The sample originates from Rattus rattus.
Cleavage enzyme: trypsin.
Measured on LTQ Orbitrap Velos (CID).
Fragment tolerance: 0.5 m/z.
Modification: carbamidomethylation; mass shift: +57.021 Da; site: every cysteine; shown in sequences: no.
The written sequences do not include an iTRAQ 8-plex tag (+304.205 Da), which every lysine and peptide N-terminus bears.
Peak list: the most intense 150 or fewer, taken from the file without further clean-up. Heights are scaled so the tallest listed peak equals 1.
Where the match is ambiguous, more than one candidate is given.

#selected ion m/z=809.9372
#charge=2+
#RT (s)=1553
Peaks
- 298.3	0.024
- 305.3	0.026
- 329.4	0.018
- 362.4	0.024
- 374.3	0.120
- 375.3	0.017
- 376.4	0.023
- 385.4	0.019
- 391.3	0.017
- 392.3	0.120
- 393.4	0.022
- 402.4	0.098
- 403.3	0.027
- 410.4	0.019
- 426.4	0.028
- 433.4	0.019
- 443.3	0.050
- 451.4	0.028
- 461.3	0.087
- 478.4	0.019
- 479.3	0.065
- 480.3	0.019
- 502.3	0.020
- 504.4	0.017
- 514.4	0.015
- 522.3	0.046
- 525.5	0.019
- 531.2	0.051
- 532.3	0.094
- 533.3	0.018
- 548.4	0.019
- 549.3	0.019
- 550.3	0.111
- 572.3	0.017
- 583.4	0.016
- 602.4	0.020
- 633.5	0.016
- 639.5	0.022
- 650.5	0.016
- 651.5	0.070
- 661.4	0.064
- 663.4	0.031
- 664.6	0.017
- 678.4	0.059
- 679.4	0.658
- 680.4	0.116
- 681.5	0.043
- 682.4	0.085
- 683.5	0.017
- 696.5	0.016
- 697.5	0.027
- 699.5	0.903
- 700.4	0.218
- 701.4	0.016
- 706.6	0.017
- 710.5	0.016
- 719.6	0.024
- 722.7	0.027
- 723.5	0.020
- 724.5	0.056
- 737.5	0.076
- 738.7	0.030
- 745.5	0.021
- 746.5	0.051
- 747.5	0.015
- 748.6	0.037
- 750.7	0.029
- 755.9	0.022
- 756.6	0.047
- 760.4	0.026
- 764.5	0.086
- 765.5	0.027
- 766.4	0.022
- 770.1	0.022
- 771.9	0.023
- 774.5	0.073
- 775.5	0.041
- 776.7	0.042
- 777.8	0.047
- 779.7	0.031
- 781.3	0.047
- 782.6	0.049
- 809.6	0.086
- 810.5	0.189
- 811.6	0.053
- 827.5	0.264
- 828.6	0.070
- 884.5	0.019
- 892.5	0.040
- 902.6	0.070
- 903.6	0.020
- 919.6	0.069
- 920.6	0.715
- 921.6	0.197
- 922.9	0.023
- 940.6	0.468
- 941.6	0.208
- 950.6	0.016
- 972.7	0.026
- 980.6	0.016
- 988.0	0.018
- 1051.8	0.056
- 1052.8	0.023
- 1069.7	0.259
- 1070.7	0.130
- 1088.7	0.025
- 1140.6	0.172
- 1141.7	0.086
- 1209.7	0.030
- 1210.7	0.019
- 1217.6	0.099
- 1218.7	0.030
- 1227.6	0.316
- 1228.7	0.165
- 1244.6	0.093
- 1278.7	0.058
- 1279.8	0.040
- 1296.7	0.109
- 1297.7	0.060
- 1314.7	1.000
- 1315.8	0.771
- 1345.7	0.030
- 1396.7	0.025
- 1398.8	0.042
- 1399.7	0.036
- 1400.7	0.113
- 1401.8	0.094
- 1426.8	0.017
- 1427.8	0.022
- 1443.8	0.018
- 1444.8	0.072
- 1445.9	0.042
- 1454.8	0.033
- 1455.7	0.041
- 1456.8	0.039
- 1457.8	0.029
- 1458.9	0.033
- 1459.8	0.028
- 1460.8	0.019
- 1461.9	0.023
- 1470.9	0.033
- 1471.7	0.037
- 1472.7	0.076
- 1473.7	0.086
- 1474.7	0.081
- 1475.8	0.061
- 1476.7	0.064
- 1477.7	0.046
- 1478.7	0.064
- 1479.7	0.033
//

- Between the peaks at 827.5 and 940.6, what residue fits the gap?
  Measured gap 113.1 versus residue mass 113.1: a match to leucine or isoleucine (L/I).

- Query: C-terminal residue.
  That is arginine (R).

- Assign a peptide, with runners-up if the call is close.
  SSAEIQPAEQVR
Confidence: confident, 99%

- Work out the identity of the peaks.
  699.5 (y6), 920.6 (b6), 679.4 (b4), 940.6 (y8), 1227.6 (y11), 827.5 (y7), 1069.7 (y9), 700.4 (y6+i), 941.6 (y8+i), 921.6 (b6+i), 1140.6 (y10), 1228.7 (y11+i), 392.3 (b1), 680.4 (b4+i), 550.3 (b3), 1217.6 (b9), 402.4 (y3), 532.3 (b3-H2O), 461.3 (b2-H2O), 764.5 (a5), 1141.7 (y10+i), 682.4 (y6-NH3), 774.5 (b5-H2O), 1444.8 (b11), 902.6 (b6-H2O), 651.5 (a4), 828.6 (y7+i), 479.3 (b2), 661.4 (b4-H2O), 522.3 (a3), 1445.9 (b11+i), 1345.7 (b10), 1218.7 (b9+i), 1209.7 (y11-H2O), 451.4 (a2), 403.3 (y3+i), 1088.7 (b8), 1427.8 (b11-NH3), 393.4 (b1+i), 602.4 (y5), 480.3 (b2+i), 533.3 (b3-H2O+i), 683.5 (y6-NH3+i)